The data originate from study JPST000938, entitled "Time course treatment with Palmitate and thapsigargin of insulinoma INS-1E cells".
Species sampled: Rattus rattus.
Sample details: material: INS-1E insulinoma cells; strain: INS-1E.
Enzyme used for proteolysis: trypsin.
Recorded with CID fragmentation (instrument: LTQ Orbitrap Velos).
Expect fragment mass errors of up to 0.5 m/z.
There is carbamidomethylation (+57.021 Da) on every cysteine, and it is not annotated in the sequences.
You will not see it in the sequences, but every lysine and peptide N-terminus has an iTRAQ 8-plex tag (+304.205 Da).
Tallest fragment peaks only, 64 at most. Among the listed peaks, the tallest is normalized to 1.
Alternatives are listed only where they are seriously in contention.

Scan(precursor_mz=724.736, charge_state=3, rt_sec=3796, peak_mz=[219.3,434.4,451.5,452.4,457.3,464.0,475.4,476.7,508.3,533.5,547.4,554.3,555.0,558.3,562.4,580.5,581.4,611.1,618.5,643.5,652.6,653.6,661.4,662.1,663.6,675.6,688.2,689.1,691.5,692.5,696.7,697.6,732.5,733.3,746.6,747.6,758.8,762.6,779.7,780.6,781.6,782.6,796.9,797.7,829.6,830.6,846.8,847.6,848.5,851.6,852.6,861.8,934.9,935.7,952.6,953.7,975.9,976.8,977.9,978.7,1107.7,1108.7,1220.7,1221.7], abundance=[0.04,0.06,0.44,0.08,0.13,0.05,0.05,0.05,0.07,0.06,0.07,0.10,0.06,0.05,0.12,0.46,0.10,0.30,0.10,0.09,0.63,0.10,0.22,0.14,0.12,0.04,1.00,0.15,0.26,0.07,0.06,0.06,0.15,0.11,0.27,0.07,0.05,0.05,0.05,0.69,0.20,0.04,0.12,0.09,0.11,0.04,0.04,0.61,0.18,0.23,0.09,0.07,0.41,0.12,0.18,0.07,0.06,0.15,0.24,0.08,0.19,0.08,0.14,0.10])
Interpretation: EIAGATPYITAAEEK
Match confidence: almost certain, 99%
Modifications: only the fixed ones | Chemical formula: C83[13C]14H158N22[15N]2O31 | Calculated monoisotopic mass: 2171.1935 Da | Bonds covered: 13 of 14 | Protein match: MICOS complex subunit Mic60 (Immt, Q3KR86) | Residues: 268-282 | Neutral mass: 2171.186 Da
Peaks accounted for: 434.4 -> b1, 451.5 -> y1, 452.4 -> y1 M+1, 464.0 -> b7-H2O^2, 533.5 -> y7^2, 547.4 -> b2, 554.3 -> b8^2, 562.4 -> y2-H2O, 580.5 -> y2, 581.4 -> y2 M+1, 611.1 -> b9^2, 618.5 -> b3, 652.6 -> b10-H2O^2, 661.4 -> b10^2, 663.6 -> y9^2, 675.6 -> b4, 688.2 -> b11-H2O^2, 691.5 -> y3-H2O, 732.5 -> b12^2, 746.6 -> b5, 747.6 -> b5 M+1, 762.6 -> y4-H2O, 780.6 -> y4, 781.6 -> y4 M+1, 829.6 -> b6-H2O, 830.6 -> b6-H2O M+1, 847.6 -> b6, 848.5 -> b6 M+1, 851.6 -> y5, 852.6 -> y5 M+1, 952.6 -> y6, 953.7 -> y6 M+1, 1107.7 -> b8, 1108.7 -> b8 M+1, 1220.7 -> b9, 1221.7 -> b9 M+1